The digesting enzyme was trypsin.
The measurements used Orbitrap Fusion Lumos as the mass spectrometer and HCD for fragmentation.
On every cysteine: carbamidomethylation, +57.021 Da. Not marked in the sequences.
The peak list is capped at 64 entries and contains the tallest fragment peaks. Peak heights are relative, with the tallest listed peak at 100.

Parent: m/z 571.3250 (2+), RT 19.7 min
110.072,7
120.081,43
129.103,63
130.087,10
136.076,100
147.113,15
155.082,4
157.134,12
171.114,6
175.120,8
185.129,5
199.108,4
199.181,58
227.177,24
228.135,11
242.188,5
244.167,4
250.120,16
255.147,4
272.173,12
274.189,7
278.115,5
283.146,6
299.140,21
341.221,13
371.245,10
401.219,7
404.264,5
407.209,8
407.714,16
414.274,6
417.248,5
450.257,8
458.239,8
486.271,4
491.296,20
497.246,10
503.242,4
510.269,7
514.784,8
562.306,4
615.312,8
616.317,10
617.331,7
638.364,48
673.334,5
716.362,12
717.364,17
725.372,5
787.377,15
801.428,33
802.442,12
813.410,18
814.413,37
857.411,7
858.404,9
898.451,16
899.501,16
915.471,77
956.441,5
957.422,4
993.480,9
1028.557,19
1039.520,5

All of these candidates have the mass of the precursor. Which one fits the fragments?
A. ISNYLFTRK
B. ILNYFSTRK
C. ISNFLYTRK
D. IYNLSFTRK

B.

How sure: very high
Fragment assignments:
immonium F	120.081
y1-H2O	129.103
y1-NH3	130.087
immonium Y	136.076
y1	147.113
a2	199.181
b2	227.177
LN internal	228.135
NY-CO internal	250.120
NY internal	278.115
b3	341.221
y6++	401.219
y3	404.264
y7++	458.239
b4-H2O	486.271
y4	491.296
y8++	514.784
y5	638.364
y6	801.428
y7-NH3	898.451
y7	915.471
y8	1028.557
Apparently also in the isolation window: YYPTEDVPR, 2+, precursor 570.27. Ions: y1 175.120, y2 272.173, y3 371.245, y5 615.312, y6 716.362, y7 813.410